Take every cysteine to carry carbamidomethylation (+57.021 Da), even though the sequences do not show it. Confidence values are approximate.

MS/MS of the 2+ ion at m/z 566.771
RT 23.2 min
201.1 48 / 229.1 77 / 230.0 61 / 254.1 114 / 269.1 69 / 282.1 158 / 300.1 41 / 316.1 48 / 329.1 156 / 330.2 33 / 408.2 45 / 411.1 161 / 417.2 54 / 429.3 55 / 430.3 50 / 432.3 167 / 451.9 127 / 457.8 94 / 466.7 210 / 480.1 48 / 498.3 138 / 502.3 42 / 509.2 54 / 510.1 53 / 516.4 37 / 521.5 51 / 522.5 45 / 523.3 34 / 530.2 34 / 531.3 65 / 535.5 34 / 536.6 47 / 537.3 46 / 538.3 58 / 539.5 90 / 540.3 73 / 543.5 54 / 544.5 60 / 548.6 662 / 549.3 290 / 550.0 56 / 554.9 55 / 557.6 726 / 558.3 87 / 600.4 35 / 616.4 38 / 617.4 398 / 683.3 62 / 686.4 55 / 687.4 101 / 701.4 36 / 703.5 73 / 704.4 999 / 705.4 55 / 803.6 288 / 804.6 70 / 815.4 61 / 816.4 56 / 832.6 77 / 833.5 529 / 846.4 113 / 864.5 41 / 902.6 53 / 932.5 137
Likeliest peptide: EAVESGQYNK[Label:13C(6)15N(2)]
Conf.: high, 99%
Modified residues: a heavy SILAC label on K10
Elemental formula: C41[13C]6H73N11[15N]2O19
Theoretical neutral mass: 1131.5288 Da
Bond coverage: 7 of 9
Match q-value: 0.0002
Organism: Staphylococcus aureus
Peak labels:
201.1 48 [b(2)] / 229.1 77 [?] / 230.0 61 [?] / 254.1 114 [?] / 269.1 69 [y(2)] / 282.1 158 [b(3)-H2O] / 300.1 41 [b(3)] / 316.1 48 [?] / 329.1 156 [?] / 330.2 33 [?] / 408.2 45 [?] / 411.1 161 [b(4)-H2O] / 417.2 54 [y(7)^2] / 429.3 55 [b(4)] / 430.3 50 [?] / 432.3 167 [y(3)] / 451.9 127 [?] / 457.8 94 [y(8)-H2O^2] / 466.7 210 [y(8)^2] / 480.1 48 [?] / 498.3 138 [b(5)-H2O] / 502.3 42 [y(9)^2] / 509.2 54 [?] / 510.1 53 [?] / 516.4 37 [b(5)] / 521.5 51 [?] / 522.5 45 [?] / 523.3 34 [?] / 530.2 34 [?] / 531.3 65 [?] / 535.5 34 [?] / 536.6 47 [?] / 537.3 46 [?] / 538.3 58 [?] / 539.5 90 [?] / 540.3 73 [?] / 543.5 54 [?] / 544.5 60 [?] / 548.6 662 [?] / 549.3 290 [?] / 550.0 56 [?] / 554.9 55 [?] / 557.6 726 [p-H2O^2] / 558.3 87 [?] / 600.4 35 [?] / 616.4 38 [?] / 617.4 398 [y(5)] / 683.3 62 [b(7)-H2O] / 686.4 55 [y(6)-H2O] / 687.4 101 [y(6)-NH3] / 701.4 36 [b(7)] / 703.5 73 [?] / 704.4 999 [y(6)] / 705.4 55 [y(6) iso1] / 803.6 288 [?] / 804.6 70 [?] / 815.4 61 [y(7)-H2O] / 816.4 56 [?] / 832.6 77 [?] / 833.5 529 [y(7)] / 846.4 113 [b(8)-H2O] / 864.5 41 [b(8)] / 902.6 53 [?] / 932.5 137 [y(8)]

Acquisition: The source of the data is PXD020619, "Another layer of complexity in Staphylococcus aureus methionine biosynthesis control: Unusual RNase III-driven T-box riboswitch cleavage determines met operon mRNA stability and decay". Sample origin: Staphylococcus aureus subsp. aureus str. Newman. Enzymatic digestion was performed using trypsin. The method of fragmentation was CID. Expect fragment mass errors of up to 0.5 m/z.